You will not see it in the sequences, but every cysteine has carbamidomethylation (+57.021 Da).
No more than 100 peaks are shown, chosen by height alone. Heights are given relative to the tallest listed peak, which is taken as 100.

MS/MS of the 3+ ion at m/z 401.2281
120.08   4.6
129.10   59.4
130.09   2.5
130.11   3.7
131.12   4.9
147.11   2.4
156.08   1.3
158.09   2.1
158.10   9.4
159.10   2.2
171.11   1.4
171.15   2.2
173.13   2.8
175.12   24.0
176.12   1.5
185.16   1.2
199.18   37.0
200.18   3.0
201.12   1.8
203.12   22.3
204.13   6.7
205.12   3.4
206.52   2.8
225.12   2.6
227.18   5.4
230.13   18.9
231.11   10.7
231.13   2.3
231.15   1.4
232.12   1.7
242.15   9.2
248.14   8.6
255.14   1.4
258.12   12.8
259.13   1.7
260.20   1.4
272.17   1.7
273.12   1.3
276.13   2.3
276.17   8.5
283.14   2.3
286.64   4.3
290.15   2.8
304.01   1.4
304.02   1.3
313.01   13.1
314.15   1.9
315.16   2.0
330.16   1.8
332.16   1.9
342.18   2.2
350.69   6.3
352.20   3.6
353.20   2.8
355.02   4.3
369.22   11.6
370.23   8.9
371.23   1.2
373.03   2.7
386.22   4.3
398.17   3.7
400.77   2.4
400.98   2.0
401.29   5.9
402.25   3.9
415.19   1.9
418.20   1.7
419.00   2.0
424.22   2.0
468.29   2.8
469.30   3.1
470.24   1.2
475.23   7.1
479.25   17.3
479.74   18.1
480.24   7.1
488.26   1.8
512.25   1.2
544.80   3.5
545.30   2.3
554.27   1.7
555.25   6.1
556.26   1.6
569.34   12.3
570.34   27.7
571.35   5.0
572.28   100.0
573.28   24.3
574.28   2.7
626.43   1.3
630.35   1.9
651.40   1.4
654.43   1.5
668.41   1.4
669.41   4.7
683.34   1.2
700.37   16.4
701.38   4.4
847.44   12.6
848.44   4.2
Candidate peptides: {"IIQFKPGQDR": "secure, 99%"}
Modifications: none
Formula: C54H88N16O15
Matched intensity: 52%
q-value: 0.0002
Species: Homo sapiens
Precursor neutral mass: 1200.662 Da
What each peak is:
| m/z | ion |
|---|---|
| 572.28 | y5 |
| 199.18 | a2 |
| 573.28 | y5 iso1 |
| 175.12 | y1 |
| 479.74 | y8-NH3++ |
| 479.25 | y8-H2O++ |
| 700.37 | y6 |
| 847.44 | y7 |
| 242.15 | int IQ |
| 248.14 | int QF-CO |
| 276.17 | int FK |
| 475.23 | y4 |
| 480.24 | y8-NH3++ iso1 |
| 350.69 | y6++ |
| 555.25 | y5-NH3 |
| 227.18 | b2 |
| 120.08 | imm(F) |
| 701.38 | y6 iso1 |
| 286.64 | y5++ |
| 848.44 | y7 iso1 |
| 398.17 | int PGQD |
| 544.80 | y9++ |
| 200.18 | a2 iso1 |
| 290.15 | y2 |
| 574.28 | y5 iso2 |
| 283.14 | int PGQ |
| 545.30 | y9++ iso1 |
| 276.13 | int QF |
| 342.18 | y6-NH3++ |
| 158.09 | y1-NH3 |
| 424.22 | y7++ |
| 488.26 | y8++ |
| 554.27 | y5-H2O |
| 418.20 | y3 |
| 556.26 | y5-NH3 iso1 |
| 176.12 | y1 iso1 |
| 273.12 | y2-NH3 |
| 683.34 | y6-NH3 |
Probably co-isolated: MVTVPPR/2 at m/z 400.23, with y2 272.17, b3 332.16, y3 369.22, y4 468.29, y5 569.34, y6 668.41

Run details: Sample source (organism): Homo sapiens. Sample conditions: material: oocyte (single cell); time: germinal vesicle stage; treatment: none (immature). The protease here was trypsin. Fragmentation was carried out by HCD, with Q Exactive HF as the instrument.